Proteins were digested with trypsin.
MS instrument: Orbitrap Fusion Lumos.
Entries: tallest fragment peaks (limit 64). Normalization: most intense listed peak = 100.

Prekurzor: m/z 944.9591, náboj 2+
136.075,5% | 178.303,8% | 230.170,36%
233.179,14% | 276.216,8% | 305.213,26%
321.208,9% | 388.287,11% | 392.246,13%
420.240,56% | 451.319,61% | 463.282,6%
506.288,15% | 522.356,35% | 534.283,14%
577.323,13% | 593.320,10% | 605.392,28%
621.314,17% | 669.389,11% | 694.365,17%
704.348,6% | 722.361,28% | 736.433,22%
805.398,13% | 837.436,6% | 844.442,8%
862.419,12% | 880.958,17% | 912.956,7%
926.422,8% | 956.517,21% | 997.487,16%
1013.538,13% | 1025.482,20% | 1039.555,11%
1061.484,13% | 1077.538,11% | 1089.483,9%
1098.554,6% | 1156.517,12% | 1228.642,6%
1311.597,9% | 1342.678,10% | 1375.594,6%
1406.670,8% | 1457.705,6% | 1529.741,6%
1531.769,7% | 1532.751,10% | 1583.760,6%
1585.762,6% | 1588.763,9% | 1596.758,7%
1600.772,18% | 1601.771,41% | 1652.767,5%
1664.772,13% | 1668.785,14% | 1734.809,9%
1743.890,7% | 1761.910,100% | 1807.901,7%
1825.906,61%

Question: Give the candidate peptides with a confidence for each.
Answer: [TMTpro]-DNSTM[Oxidation]GYMM[Oxidation]AK[TMTpro]
Est. probability: 95%
Other possibilities: n/a

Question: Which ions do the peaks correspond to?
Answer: Y immonium = 136.075, tag ion = 305.213, a1 = 392.246, b1 = 420.240, y1 = 451.319, a2 = 506.288, y2 = 522.356, b2 = 534.283, a3 = 593.320, y3-64 = 605.392, b3 = 621.314, y3 = 669.389, a4 = 694.365, b4-18 = 704.348, b4 = 722.361, y4-64 = 736.433, b5-64 = 805.398, b6-64 = 862.419, precursor-64^2 = 912.956, b6 = 926.422, y6-64 = 956.517, b7-64 = 1025.482, a7 = 1061.484, b7 = 1089.483, b8-64 = 1156.517

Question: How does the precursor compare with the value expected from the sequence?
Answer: The calculated m/z comes out at 944.9586, for an error of +0.6 ppm.

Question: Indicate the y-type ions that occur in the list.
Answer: y1, y2 and y3.